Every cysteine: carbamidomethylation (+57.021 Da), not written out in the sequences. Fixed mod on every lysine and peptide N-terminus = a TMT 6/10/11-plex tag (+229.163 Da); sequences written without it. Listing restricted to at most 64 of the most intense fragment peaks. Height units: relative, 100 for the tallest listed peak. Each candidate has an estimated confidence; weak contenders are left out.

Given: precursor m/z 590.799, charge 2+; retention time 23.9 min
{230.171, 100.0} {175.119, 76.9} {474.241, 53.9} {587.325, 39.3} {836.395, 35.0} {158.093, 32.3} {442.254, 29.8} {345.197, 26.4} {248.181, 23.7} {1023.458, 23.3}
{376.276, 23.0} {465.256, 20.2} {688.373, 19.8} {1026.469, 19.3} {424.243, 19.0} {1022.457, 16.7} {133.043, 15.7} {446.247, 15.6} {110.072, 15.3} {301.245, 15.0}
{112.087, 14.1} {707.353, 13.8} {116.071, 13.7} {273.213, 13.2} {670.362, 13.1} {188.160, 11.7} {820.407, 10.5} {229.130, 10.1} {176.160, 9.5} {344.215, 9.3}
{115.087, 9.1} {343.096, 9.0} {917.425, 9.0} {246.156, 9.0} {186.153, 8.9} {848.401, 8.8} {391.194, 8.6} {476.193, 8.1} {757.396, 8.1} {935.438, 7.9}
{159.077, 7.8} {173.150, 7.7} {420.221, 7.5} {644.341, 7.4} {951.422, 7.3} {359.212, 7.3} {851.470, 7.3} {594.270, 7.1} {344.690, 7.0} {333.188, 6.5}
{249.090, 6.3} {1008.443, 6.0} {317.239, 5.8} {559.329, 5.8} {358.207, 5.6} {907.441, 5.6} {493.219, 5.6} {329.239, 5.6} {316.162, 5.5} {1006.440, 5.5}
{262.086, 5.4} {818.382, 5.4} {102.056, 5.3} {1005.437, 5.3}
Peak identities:
* 175.119 = y1 +R
* 246.156 = y2 +A
* 333.188 = y3 +S
* 493.219 = y4 +C
* 594.270 = y5 +T
* 707.353 = y6 +L
* 836.395 = y7 +E
* 345.197 = b1 +D
* 474.241 = b2 +E
* 587.325 = b3 +L
* 688.373 = b4 +T
* 848.401 = b5 +C
* 935.438 = b6 +S
* 158.093 = y1-NH3
* 229.130 = y2-NH3
* 316.162 = y3-NH3
* 476.193 = y4-NH3
* 818.382 = y7-H2O
* 670.362 = b4-H2O
* 917.425 = b6-H2O
* 446.247 = a2
* 559.329 = a3
* 820.407 = a5
* 907.441 = a6
* 159.077 = int. SA
* 262.086 = int. TC
* 102.056 = immonium E
* 112.087 = immonium R-NH3
* 133.043 = immonium C(cam)
* 230.171 = intact tag
Best candidate: DELTCSAR
Estimated confidence: 0.99
PTMs: only the fixed ones; Calculated monoisotopic mass: 1179.5757 Da; Cleavages seen: 7 of 7; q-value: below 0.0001; Protein match: Striated muscle-specific serine/threonine-protein kinase (Speg, Q62407); Protein positions: 1053-1060; Neutral mass: 1179.583 Da

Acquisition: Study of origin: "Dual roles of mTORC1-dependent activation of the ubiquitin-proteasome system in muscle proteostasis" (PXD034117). The material is from Mus musculus. Sample conditions: material: skeletal muscle. Proteins were proteolysed with trypsin. The measurements were made on Q Exactive HF.